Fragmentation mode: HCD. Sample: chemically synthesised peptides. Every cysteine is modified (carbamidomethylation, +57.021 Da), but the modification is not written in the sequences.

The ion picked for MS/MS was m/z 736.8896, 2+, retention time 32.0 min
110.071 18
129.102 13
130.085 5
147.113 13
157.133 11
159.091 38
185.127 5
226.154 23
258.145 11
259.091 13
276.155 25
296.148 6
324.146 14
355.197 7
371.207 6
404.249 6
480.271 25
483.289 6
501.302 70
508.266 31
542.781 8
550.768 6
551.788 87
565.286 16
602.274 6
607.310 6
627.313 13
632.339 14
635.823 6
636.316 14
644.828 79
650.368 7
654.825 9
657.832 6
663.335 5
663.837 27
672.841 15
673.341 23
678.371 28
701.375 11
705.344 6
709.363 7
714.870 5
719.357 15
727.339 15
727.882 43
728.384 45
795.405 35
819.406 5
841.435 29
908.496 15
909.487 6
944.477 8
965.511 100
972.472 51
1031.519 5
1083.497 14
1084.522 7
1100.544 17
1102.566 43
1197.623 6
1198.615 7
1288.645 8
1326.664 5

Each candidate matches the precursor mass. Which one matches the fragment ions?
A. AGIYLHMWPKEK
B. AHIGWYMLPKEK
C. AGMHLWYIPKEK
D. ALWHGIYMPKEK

D, namely ALWHGIYMPKEK. The matched b and y ions number 9 for A, 11 for B, 9 for C and 23 for D.

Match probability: 99%
Peak identities:
H immonium: 110.071
y1-H2O: 129.102
y1-NH3: 130.085
y1: 147.113
a2: 157.133
W immonium: 159.091
b2: 185.127
internal PK: 226.154
y2-H2O: 258.145
y2: 276.155
internal WH-CO: 296.148
internal WH: 324.146
internal PKE: 355.197
b3: 371.207
y3: 404.249
a4: 480.271
y4-H2O: 483.289
y4: 501.302
b4: 508.266
y9-H2O(2+): 542.781
y9(2+): 551.788
b5: 565.286
y5: 632.339
y10-H2O(2+): 635.823
y10-NH3(2+): 636.316
y10(2+): 644.828
b11-H2O(2+): 654.825
b11(2+): 663.837
b6: 678.371
y11(2+): 701.375
precursor-H2O(2+): 727.882
precursor-H2O(2+) 13C: 728.384
y6: 795.405
b7: 841.435
y7: 908.496
a8: 944.477
y8: 965.511
b8: 972.472
y9: 1102.566
b10: 1197.623
y10: 1288.645
b11: 1326.664